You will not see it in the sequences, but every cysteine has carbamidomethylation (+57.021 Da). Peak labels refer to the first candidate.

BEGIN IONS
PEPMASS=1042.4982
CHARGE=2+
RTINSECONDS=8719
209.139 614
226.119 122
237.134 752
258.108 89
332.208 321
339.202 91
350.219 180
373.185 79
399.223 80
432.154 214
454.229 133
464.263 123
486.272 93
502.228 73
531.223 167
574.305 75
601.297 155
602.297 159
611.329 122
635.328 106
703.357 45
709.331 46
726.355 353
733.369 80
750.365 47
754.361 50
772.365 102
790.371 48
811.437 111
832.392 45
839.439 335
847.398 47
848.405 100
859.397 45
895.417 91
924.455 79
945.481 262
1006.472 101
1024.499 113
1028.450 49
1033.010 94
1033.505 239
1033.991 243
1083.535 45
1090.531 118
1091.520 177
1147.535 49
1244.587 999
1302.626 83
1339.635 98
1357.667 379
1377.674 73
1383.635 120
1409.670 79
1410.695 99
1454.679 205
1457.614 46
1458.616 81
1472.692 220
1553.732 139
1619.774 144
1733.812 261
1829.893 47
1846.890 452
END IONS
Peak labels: y4 = 574.305, y5 = 703.357, y6 = 832.392, y7 = 945.481, y9 = 1147.535, y10 = 1244.587, y11 = 1357.667, y12 = 1472.692, y13 = 1619.774, y14 = 1733.812, y15 = 1846.890, b2 = 237.134, b3 = 350.219, b4 = 464.263, b5 = 611.329, b6 = 726.355, b7 = 839.439, y12-H2O = 1454.679, b3-H2O = 332.208, b6-NH3 = 709.331, a2 = 209.139, prec-H2O++ = 1033.010, prec-NH3++ = 1033.505
Possible peptides:
1) HVINFDLPSDIEEYVHR with an M+1 precursor (fairly confident, 90%)
Mods: none
Calculated mass: 2082.0171 Da
Backbone bonds with an ion: 11 of 16
Observed mass: 2082.982 Da (M+1 peak)
Residues whose order the peaks leave open: H1-V2, S9-D10, Y14-R17

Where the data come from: Source organism: Homo sapiens. Sample conditions: material: cell lysate tryptic digest; method: 1D RP UHPLC-MS/MS, 240 min gradient. Enzyme used for proteolysis: trypsin. Method used for fragmentation: HCD.